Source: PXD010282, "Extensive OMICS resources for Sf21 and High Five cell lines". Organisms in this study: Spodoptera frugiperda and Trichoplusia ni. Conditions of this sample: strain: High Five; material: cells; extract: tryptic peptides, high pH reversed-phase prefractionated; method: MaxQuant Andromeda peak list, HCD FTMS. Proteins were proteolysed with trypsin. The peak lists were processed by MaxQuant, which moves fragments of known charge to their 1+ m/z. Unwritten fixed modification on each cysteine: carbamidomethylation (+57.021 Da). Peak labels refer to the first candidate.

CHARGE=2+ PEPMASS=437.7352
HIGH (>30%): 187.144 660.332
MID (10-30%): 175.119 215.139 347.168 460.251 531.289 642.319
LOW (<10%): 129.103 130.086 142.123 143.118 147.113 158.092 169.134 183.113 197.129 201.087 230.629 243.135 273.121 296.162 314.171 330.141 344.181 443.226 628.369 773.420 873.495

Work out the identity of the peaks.
y(1)-NH3 at 158.092 | y(1) at 175.119 | a(2) at 187.144 | b(2)-H2O at 197.129 | EA internal at 201.087 | b(2) at 215.139 | y(4)^2 at 230.629 | IE internal at 243.135 | y(2)-NH3 at 273.121 | IEA-H2O internal at 296.162 | IEA internal at 314.171 | y(3)-NH3 at 330.141 | b(3) at 344.181 | y(3) at 347.168 | y(4)-NH3 at 443.226 | y(4) at 460.251 | y(5) at 531.289 | y(6)-H2O at 642.319 | y(6) at 660.332 | y(7) at 773.420

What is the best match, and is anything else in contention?
TIEALGDR
Reliability: 0.99

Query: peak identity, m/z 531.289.
The peak at m/z 531.289 comes from y(5), that is, the last 5 residues (ALGDR), charge 1+.

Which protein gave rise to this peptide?
Spectrin beta chain, non-erythrocytic 2 (LOC118267743, A0A9R0DMT1, Spodoptera frugiperda), residues 317 to 324 (not unique: other genes encoding it, 2).

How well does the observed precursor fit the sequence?
The calculated m/z equals 437.7351; accordingly, the error equals +0.3 ppm.